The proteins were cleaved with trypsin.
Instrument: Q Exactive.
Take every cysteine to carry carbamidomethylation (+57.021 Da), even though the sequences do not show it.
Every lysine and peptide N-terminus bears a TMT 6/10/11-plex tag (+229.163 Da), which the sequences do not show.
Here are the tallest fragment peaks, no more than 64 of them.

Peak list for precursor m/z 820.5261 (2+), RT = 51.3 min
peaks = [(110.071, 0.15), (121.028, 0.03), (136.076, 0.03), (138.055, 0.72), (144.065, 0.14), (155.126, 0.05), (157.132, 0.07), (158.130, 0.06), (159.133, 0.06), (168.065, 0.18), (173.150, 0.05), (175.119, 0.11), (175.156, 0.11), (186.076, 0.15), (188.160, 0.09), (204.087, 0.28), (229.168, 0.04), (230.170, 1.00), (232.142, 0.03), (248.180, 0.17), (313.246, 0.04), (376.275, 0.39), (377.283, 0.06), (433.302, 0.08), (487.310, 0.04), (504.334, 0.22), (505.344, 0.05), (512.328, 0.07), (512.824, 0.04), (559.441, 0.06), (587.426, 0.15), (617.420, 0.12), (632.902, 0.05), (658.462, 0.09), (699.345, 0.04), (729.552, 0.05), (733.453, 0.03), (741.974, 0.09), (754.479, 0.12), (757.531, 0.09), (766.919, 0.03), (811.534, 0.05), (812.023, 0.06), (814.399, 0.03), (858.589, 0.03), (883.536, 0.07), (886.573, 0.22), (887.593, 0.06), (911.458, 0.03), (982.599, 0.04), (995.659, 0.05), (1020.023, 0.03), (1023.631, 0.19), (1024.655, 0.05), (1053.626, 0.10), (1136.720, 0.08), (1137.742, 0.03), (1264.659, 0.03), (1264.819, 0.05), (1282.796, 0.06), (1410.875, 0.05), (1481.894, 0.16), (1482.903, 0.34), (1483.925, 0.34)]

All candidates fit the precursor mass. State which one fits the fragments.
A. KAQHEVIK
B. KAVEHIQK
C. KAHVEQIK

It is B, KAVEHIQK. The b and y ion matches total 6 for A, 15 for B and 9 for C.

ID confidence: very strong, 99%
Assignments: 110.071 = imm. H | 230.170 = cleaved tag | 376.275 = y1 | 487.310 = y2-NH3 | 504.334 = y2 | 512.328 = b5^2 | 559.441 = a1 | 587.426 = b1 | 617.420 = y3 | 632.902 = b7^2 | 658.462 = b2 | 729.552 = a3 | 754.479 = y4 | 757.531 = b3 | 811.534 = parent-H2O^2 | 812.023 = parent-NH3^2 | 883.536 = y5 | 886.573 = b4 | 982.599 = y6 | 1023.631 = b5 | 1053.626 = y7 | 1136.720 = b6